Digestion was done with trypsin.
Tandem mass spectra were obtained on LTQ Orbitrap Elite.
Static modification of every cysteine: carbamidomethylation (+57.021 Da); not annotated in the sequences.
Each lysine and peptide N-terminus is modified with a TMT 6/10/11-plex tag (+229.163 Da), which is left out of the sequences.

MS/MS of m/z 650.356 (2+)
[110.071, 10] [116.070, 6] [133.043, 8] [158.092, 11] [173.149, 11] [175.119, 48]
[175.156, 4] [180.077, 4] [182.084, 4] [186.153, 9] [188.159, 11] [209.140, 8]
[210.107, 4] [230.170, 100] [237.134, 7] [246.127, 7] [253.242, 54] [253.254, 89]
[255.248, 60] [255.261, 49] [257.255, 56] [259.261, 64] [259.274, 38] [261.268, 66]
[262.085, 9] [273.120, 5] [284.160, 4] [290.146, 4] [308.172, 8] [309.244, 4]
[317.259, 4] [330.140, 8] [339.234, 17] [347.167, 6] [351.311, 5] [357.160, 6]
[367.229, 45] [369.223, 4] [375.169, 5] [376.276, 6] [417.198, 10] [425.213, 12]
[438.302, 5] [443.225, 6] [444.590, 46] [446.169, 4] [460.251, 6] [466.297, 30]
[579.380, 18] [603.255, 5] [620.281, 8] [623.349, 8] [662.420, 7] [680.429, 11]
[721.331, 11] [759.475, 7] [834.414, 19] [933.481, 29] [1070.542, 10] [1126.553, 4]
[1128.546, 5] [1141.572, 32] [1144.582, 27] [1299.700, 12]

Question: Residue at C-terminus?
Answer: R = arginine.

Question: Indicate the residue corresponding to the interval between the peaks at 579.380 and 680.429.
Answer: Spacing 101.049 -> threonine (T), residue mass 101.048.

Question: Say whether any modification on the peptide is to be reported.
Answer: No modifications to list.

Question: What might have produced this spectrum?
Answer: HVLTCLGDR
Confidence in the match: 99%

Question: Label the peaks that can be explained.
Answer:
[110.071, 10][imm H] [116.070, 6][?] [133.043, 8][imm C(cam)] [158.092, 11][y1-NH3] [173.149, 11][?] [175.119, 48][y1]
[175.156, 4][?] [180.077, 4][?] [182.084, 4][?] [186.153, 9][?] [188.159, 11][?] [209.140, 8][?]
[210.107, 4][?] [230.170, 100][tag ion] [237.134, 7][?] [246.127, 7][?] [253.242, 54][?] [253.254, 89][?]
[255.248, 60][?] [255.261, 49][?] [257.255, 56][?] [259.261, 64][?] [259.274, 38][?] [261.268, 66][?]
[262.085, 9][?] [273.120, 5][y2-NH3] [284.160, 4][?] [290.146, 4][y2] [308.172, 8][?] [309.244, 4][?]
[317.259, 4][?] [330.140, 8][y3-NH3] [339.234, 17][a1] [347.167, 6][y3] [351.311, 5][?] [357.160, 6][internal-LTC-H2O]
[367.229, 45][b1] [369.223, 4][?] [375.169, 5][internal-LTC] [376.276, 6][?] [417.198, 10][?] [425.213, 12][?]
[438.302, 5][a2] [443.225, 6][y4-NH3] [444.590, 46][?] [446.169, 4][internal-CLGD] [460.251, 6][y4] [466.297, 30][b2]
[579.380, 18][b3] [603.255, 5][y5-NH3] [620.281, 8][y5] [623.349, 8][?] [662.420, 7][b4-H2O] [680.429, 11][b4]
[721.331, 11][y6] [759.475, 7][?] [834.414, 19][y7] [933.481, 29][y8] [1070.542, 10][?] [1126.553, 4][?]
[1128.546, 5][?] [1141.572, 32][?] [1144.582, 27][?] [1299.700, 12][parent]

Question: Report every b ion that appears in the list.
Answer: b1, b2, b3 and b4.

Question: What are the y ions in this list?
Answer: y1, y2, y3, y4, y5, y6, y7 and y8.